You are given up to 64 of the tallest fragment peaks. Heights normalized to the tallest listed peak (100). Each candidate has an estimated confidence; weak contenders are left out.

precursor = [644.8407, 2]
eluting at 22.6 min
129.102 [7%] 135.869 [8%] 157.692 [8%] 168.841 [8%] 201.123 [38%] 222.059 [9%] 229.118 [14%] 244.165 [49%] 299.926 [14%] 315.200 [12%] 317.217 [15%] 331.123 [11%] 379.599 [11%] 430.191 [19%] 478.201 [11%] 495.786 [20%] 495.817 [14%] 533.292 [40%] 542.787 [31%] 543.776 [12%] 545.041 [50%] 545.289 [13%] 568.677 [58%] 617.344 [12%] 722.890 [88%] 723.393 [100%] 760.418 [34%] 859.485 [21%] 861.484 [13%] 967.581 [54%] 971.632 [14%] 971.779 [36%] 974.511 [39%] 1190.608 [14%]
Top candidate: VSQDVNLSEIGK
Assignment confidence: good, 90%
Competing matches: -
Modified residues: none
Molecular formula: C54H93N15O21
Theoretical neutral mass: 1287.6670 Da
Precursor error: -0.2 ppm
Explained intensity: 24%
Protein match: 26S protease regulatory subunit 6A (SS50377_13576, V6LPG1)
Location: 367-378
Taxon: Spironucleus salmonicida
Precursor neutral mass: 1287.667 Da
Annotated peaks: y5 533.292; y9 974.511; y7 760.418; y10-H2O++ 542.787; y8 859.485; b4 430.191; y3 317.217; int(SQD) 331.123; y1-H2O 129.102

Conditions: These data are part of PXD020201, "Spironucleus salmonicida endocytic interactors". Source organism: Spironucleus salmonicida. Sample details: extract: native anti-HA co-immunoprecipitation eluate. Digestion protease: trypsin. Data were collected on Orbitrap Fusion Lumos.